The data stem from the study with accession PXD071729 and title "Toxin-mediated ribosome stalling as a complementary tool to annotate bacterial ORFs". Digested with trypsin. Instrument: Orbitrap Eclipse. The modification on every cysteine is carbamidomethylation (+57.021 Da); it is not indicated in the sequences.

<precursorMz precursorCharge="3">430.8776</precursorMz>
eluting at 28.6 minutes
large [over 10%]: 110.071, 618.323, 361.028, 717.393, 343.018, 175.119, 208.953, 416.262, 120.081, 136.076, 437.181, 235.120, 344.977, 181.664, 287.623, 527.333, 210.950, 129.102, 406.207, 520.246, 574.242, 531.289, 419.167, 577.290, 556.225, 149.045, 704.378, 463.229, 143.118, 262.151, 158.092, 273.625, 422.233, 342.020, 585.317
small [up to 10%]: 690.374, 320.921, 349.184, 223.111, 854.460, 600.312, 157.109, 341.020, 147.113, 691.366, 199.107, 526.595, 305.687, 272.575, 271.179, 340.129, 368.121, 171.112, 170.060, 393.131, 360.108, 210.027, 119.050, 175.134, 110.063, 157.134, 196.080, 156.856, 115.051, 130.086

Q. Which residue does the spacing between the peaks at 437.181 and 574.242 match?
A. The interval measures 137.061 and matches histidine (H), residue mass 137.059.

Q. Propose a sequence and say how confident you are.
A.
#1 HPSDHVSDQLR (almost certain, 99%)

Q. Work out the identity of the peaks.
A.
- immonium H, 110.071
- y1-H2O, 157.109
- y1-NH3, 158.092
- y1, 175.119
- b2, 235.120
- y2-NH3, 271.179
- b5 2+, 287.623
- SDH internal, 340.129
- y3, 416.262
- b4-H2O, 419.167
- b4, 437.181
- y9-NH3 2+, 520.246
- y4, 531.289
- b5-H2O, 556.225
- b5, 574.242
- y10 2+, 577.290
- y5-H2O, 600.312
- y5, 618.323
- y6, 717.393
- y7, 854.460

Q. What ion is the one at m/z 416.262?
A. m/z 416.262: y3, the last 3 residues (QLR), charge 1+.

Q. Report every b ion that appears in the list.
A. b2, b4 and b5.

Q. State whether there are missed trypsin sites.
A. It has none.

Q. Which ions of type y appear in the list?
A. y1, y3, y4, y5, y6, y7 and y10.